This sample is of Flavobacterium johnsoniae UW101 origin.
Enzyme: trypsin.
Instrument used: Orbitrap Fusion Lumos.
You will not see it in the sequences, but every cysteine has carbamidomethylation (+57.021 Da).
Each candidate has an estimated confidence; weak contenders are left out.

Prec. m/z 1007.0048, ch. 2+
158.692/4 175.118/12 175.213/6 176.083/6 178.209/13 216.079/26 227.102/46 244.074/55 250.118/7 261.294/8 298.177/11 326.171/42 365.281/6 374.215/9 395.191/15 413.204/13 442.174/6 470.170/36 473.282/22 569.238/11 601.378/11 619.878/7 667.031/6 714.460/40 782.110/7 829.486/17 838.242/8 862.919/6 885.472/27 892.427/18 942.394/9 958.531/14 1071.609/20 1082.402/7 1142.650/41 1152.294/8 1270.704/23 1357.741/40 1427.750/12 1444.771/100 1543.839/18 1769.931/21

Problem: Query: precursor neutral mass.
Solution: Computed: 2011.995 Da. Method: (m/z − 1.00728) × 2.

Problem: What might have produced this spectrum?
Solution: {"(+26.02)-GCPEVSSQALEDLKVQAR": "fairly confident, 90%"}

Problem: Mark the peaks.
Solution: 175.118 [y1] | 374.215 [y3] | 473.282 [y4] | 601.378 [y5] | 714.460 [y6] | 829.486 [y7] | 958.531 [y8] | 1071.609 [y9] | 1142.650 [y10] | 1270.704 [y11] | 1357.741 [y12] | 1444.771 [y13] | 1543.839 [y14] | 1769.931 [y16] | 885.472 [y16^2] | 244.074 [b2] | 470.170 [b4] | 569.238 [b5] | 942.394 [b9] | 1427.750 [y13-17] | 216.079 [a2] | 442.174 [a4] | 227.102 [PE internal] | 326.171 [PEV internal] | 413.204 [PEVS internal]

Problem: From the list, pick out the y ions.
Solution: y1, y3, y4, y5, y6, y7, y8, y9, y10, y11, y12, y13, y14 and y16.

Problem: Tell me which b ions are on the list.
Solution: b2, b4, b5 and b9.